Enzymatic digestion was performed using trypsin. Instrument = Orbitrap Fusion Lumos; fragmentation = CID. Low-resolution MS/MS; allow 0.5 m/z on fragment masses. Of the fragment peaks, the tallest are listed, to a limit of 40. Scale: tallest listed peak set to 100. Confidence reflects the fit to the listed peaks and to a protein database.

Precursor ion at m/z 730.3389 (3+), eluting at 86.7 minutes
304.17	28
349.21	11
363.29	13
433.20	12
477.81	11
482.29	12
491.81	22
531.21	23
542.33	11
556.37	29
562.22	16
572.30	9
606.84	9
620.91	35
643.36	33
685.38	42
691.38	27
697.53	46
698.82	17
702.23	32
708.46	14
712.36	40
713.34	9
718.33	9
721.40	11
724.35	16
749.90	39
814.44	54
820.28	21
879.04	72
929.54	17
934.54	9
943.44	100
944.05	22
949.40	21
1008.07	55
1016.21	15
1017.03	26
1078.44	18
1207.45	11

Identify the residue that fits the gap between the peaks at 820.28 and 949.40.
Gap of 129.12 observed, consistent with residue mass 129.04 for glutamate (E).

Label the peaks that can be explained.
304.17,y2 +ER
433.20,y3 +E
562.22,y4 +E
691.38,y5 +E
820.28,y6 +E
949.40,y7 +E
1078.44,y8 +E
1207.45,y9 +E
363.29,b4++
491.81,b6++ +QE
556.37,b7++ +E
620.91,b8++ +E
685.38,b9++ +E
749.90,b10++ +E
814.44,b11++ +E
879.04,b12++ +E
943.44,b13++ +E
1008.07,b14++ +E
482.29,b2-NH3
708.46,b4-NH3
934.54,b13-H2O++

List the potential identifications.
  [TMT6plex]-RLPEQEEEEEEEEER: very strong

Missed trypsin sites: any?
The peptide has 1, after R1.

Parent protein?
Protein phosphatase 1F (Ppm1f, Q9WVR7), residues 96 to 110.

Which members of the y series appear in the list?
y2, y3, y4, y5, y6, y7, y8 and y9.

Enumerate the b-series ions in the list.
b4, b6, b7, b8, b9, b10, b11, b12, b13 and b14.